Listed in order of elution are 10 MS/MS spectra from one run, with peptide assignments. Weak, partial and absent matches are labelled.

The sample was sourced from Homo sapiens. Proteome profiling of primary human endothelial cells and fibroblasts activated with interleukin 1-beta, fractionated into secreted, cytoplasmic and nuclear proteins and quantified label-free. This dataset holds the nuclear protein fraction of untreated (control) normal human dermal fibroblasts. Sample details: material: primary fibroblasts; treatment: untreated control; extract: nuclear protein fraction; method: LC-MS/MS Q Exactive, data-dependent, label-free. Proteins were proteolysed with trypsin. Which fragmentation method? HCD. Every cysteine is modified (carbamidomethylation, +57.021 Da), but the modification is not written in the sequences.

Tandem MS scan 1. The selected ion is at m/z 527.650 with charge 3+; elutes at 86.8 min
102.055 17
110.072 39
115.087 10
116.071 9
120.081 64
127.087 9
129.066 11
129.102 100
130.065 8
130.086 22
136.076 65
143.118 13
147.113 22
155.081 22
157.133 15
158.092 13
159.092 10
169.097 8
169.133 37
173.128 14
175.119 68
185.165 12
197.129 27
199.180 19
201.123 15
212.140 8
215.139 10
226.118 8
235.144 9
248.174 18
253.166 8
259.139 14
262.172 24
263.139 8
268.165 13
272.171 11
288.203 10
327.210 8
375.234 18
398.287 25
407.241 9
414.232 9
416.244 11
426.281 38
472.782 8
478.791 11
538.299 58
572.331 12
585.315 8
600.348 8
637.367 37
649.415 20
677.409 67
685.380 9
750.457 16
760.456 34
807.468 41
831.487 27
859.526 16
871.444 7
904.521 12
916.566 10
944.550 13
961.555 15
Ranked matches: {"LRGVPPGPGLVYVTR": 0.99}
Marked peaks:
y1	175.119
y3	375.234
y4	538.299
y5	637.367
y6	750.457
y7	807.468
y8	904.521
y9	961.555
b3	327.210
b4	426.281
b5++	262.172
b7	677.409
b9	831.487
b9++	416.244
b10	944.550
b10++	472.782
y1-NH3	158.092
y2-NH3	259.139
b2-NH3	253.166
b2-NH3++	127.087
b9-H2O++	407.241
a4	398.287
a7	649.415
a10	916.566
int PG	155.081
int VP-CO	169.133
int VT-CO	173.128
int VP	197.129
int VT	201.123
int VY-CO	235.144
int VY	263.139
int PGL	268.165
Imm-Y	136.076

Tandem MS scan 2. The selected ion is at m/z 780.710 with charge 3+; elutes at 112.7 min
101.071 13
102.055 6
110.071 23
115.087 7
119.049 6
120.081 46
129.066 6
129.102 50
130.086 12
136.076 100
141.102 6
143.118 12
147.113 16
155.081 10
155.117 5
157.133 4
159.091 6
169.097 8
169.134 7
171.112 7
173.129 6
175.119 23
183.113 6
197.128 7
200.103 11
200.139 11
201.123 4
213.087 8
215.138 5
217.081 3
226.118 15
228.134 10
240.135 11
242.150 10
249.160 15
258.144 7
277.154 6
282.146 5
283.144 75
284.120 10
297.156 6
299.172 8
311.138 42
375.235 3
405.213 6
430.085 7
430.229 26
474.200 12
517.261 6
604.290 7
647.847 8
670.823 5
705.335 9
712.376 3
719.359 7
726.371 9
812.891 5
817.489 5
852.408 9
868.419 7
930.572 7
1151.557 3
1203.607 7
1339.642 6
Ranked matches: {"YFYIQAVDTSGNKFTSSPGEK selected as M+1": 0.80, "YFYIQ[Deamidated]AVDTSGNKFTSSPGEK": 0.10}
The 1 Da shift has two readings: isotope or deamidation.
Marked peaks (first sequence):
y1	147.113
y4	430.229
y5	517.261
y6	604.290
y7	705.335
y8	852.408
y11	1151.557
y13	1339.642
y16++	812.891
b2	311.138
b3	474.200
b15++	868.419
y1-H2O	129.102
y1-NH3	130.086
y2-H2O	258.144
a2	283.144
int AV-CO	143.118
int PG	155.081
int AV	171.112
int QA	200.103
int DT	217.081
int IQ	242.150
int YI-CO	249.160
int YI	277.154
int QAV	299.172
int YIQ	405.213
Imm-Q	101.071
Imm-E	102.055
Imm-F	120.081
Imm-Y	136.076

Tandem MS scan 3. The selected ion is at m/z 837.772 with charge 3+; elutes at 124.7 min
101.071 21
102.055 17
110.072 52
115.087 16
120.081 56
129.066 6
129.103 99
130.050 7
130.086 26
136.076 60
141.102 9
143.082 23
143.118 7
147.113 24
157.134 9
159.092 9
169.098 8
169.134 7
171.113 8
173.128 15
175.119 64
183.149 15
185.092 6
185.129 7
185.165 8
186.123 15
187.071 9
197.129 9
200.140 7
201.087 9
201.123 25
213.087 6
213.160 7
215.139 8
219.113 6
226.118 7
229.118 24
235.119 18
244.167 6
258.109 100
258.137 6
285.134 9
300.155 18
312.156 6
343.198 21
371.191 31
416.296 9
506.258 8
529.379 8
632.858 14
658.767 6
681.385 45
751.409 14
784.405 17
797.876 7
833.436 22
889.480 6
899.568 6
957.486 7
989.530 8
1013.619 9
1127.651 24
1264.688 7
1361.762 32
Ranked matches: {"AADLVEALYGM[Oxidation]PHNNQEIILKR": 0.99}
Marked peaks:
y1	175.119
y3	416.296
y4	529.379
y7	899.568
y8	1013.619
y9	1127.651
y10++	632.858
y11	1361.762
y11++	681.385
b2	143.082
b3	258.109
b4	371.191
y3-NH3++	200.140
b15-H2O++	797.876
a2	115.087
a4	343.198
int AL-CO	157.134
int AL	185.129
int LV-CO	185.165
int AD	187.071
int EA	201.087
int DL-CO	201.123
int LV	213.160
int DL	229.118
int PH	235.119
int ADL	300.155
Imm-Q	101.071
Imm-E	102.055
Imm-H	110.072
Imm-Y	136.076

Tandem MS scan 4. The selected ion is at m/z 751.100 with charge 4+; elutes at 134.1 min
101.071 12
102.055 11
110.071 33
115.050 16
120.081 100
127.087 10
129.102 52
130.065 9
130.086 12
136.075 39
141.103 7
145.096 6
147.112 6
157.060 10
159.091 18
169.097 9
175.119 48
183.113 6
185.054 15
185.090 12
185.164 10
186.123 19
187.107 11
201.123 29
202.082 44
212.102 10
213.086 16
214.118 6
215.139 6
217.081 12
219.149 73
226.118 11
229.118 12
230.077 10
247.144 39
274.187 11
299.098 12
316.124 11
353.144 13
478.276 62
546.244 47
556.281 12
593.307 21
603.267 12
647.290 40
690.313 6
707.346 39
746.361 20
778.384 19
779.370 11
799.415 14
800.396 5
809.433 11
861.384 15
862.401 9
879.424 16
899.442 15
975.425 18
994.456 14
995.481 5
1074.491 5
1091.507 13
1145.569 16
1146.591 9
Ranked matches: {"SNNVEMDWVLKHTGPN[Deamidated]SPDTANDGFVR": 0.80, "SNNVEMDWVLKHTGPNSPDTANDGFVR selected as M+1": 0.05, "another sequence or form": 0.15}
The 1 Da shift has two readings: isotope or deamidation.
Marked peaks (first sequence):
y1	175.119
y2	274.187
y4	478.276
y5	593.307
y6	707.346
y7	778.384
y8	879.424
y9	994.456
y10	1091.507
y12++	647.290
b2	202.082
b3	316.124
y6-NH3	690.313
y8-NH3	862.401
y10-NH3	1074.491
b2-NH3	185.054
b3-NH3	299.098
int SP	185.090
int NV-CO	186.123
int VE-CO	201.123
int PN[Deamidated]	213.086
int NV	214.118
int DT	217.081
int FV-CO	219.149
int VE	229.118
int ND	230.077
int FV	247.144
Imm-E	102.055
Imm-H	110.071
Imm-F	120.081
Imm-W	159.091

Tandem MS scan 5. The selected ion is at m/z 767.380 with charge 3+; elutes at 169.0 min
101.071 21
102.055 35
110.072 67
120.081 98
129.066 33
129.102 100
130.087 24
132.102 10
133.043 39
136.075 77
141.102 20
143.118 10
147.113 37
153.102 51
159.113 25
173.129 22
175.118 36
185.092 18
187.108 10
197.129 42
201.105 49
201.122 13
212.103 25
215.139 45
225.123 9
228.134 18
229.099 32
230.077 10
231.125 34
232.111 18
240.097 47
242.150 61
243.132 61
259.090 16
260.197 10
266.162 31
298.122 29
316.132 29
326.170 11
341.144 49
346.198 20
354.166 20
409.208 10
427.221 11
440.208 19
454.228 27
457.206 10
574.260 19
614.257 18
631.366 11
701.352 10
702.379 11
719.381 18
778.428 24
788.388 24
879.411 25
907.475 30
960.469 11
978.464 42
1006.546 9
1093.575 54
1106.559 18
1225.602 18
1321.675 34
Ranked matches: {"KHPNEICVPMSVEFEELLK selected as M+1": 0.90}
Marked peaks:
y1	147.113
y2	260.197
y5	631.366
y6	778.428
y7	907.475
y8	1006.546
y9	1093.575
y11	1321.675
b2	266.162
b6	719.381
b7	879.411
b7++	440.208
y1-H2O	129.102
y1-NH3	130.087
b8-H2O	960.469
int PMS-H2O	298.122
int PMS	316.132
int PNE	341.144
int PNEI	454.228
int PNEIC	614.257
Imm-E	102.055
Imm-H	110.072
Imm-F	120.081
Imm-C(cam)	133.043

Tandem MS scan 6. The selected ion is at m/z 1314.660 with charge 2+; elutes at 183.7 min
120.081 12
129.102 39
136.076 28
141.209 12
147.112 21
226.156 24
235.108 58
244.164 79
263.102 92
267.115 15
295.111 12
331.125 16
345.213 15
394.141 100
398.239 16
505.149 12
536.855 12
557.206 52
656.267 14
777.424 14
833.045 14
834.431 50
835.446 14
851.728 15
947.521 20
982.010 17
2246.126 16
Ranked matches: {"DFMYVSQDPKDQLLLGPTYATPK selected as M+1": 0.90}
Marked peaks:
y1	147.112
y2	244.164
y3	345.213
y8	834.431
y9	947.521
b2	263.102
b3	394.141
b4	557.206
b5	656.267
y1-H2O	129.102
y2-H2O	226.156
y4-H2O	398.239
a2	235.108
int MY-CO	267.115
int MY	295.111
int SQD	331.125
Imm-F	120.081
Imm-Y	136.076

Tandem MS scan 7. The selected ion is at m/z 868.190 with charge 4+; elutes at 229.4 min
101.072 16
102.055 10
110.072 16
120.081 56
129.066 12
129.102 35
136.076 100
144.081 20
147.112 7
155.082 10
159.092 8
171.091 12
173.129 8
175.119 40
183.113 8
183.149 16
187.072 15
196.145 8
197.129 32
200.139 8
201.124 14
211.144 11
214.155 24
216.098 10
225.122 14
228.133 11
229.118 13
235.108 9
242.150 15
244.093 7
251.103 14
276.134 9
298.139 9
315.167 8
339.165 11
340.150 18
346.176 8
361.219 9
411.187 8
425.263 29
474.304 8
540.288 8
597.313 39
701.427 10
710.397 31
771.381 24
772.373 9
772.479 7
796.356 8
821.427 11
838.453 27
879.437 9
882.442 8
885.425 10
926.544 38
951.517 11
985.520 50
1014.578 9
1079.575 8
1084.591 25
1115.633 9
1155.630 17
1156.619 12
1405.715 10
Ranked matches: {"QLDAGEEATTTKSQVLDYLSYAVFQLGDLHR selected as M+1": 0.90}
Marked peaks:
y1	175.119
y3	425.263
y4	540.288
y5	597.313
y6	710.397
y7	838.453
y8	985.520
y9	1084.591
y10	1155.630
y12	1405.715
b2	242.150
y7-NH3	821.427
b2-NH3	225.122
b3-H2O	339.165
b3-NH3	340.150
b4-NH3	411.187
b8-H2O	796.356
b15-H2O++	771.381
b17-H2O++	885.425
a1	101.072
a2	214.155
int AG	129.066
int LS-CO	173.129
int LS-H2O	183.113
int DA	187.072
int QV-CO	200.139
int LS	201.124
int SQ	216.098
int QV	228.133
int LD	229.118
int YA	235.108
int DAG	244.093
int SY	251.103
int FQ	276.134
int SQV	315.167
Imm-E	102.055
Imm-H	110.072
Imm-F	120.081
Imm-Y	136.076

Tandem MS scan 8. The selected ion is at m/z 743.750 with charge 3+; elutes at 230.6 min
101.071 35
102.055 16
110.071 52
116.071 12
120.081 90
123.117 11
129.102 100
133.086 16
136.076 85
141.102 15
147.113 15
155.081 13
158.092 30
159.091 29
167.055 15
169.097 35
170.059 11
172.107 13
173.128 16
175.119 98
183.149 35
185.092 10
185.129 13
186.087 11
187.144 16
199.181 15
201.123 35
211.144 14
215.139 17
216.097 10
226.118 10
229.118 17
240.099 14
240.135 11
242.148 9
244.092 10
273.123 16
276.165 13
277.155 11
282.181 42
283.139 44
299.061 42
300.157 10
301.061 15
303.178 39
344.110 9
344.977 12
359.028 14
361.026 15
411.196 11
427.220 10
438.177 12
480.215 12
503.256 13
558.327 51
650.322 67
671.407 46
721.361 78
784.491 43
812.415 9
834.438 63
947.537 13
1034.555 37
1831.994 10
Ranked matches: {"IPALLYLPGQ[Deamidated]QSLLAFAEQR": 0.35, "IPALLYLPGQQSLLAFAEQR selected as M+1": 0.30, "IPALLYLPGQQ[Deamidated]SLLAFAEQR": 0.30}
Marked peaks (first sequence):
y1	175.119
y2	303.178
y4	503.256
y5	650.322
y6	721.361
y7	834.438
y8	947.537
y9	1034.555
b2	211.144
b3	282.181
b6	671.407
b7	784.491
y1-NH3	158.092
a2	183.149
int PA-CO	141.102
int PG	155.081
int PA	169.097
int SL-CO	173.128
int AL	185.129
int SL	201.123
int QS	216.097
int LY	277.155
int PALLY	558.327
Imm-Q	101.071
Imm-E	102.055
Imm-F	120.081
Imm-Y	136.076

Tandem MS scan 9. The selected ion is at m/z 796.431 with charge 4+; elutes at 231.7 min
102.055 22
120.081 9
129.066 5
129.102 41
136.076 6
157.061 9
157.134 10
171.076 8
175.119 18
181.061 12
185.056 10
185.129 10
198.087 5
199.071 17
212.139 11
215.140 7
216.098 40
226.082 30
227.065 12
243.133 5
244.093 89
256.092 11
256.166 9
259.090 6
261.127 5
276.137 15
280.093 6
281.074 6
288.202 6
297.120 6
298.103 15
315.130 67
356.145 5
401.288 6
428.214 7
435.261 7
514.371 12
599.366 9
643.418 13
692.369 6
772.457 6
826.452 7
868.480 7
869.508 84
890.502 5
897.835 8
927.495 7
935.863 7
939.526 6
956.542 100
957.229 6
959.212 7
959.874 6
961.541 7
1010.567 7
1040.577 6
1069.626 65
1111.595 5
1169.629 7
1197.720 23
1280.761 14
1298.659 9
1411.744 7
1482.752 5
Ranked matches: {"NEALAALLRDGETLEELM[Oxidation]KLSPEELLLR": 0.90}
Marked peaks:
y1	175.119
y2	288.202
y3	401.288
y4	514.371
y5	643.418
y6	772.457
y7	869.508
y7++	435.261
y8	956.542
y9	1069.626
y10	1197.720
y10++	599.366
b2	244.093
b3	315.130
b4	428.214
y11-CH4SO	1280.761
b2-H2O	226.082
b2-NH3	227.065
b3-H2O	297.120
b3-NH3	298.103
a2	216.098
int AL-CO	157.134
int AL	185.129
int TL	215.140
int LE	243.133
int ALA	256.166
int LM[Oxidation]	261.127
int M[Oxidation]K	276.137
int PEE	356.145
Imm-E	102.055

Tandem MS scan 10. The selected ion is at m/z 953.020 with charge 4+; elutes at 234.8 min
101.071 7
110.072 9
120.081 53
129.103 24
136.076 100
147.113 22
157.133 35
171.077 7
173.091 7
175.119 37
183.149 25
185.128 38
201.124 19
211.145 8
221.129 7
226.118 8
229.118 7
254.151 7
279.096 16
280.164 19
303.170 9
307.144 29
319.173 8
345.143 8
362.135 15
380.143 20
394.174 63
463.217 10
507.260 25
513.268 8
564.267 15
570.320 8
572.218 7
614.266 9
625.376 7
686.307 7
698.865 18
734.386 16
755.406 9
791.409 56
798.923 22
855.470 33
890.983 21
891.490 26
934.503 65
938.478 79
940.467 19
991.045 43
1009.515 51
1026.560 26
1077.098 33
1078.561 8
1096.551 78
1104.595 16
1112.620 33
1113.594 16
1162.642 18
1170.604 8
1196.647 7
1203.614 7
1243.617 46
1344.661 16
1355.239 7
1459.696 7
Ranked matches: {"SSTSPTTNVLLSPLSVATALSALSLGAEQRTESIIHR selected as M+1": 0.90}
Marked peaks:
y1	175.119
y5	625.376
y7	855.470
y9++	570.320
y12++	698.865
y13++	755.406
y14++	798.923
y16++	890.983
y17++	934.503
y18++	991.045
y19++	1026.560
y20++	1077.098
y21++	1112.620
y23-H2O++	1196.647
b4-H2O	345.143
b12-H2O	1170.604
int PTTNV	513.268
Imm-Q	101.071
Imm-H	110.072
y16++ M+1	891.490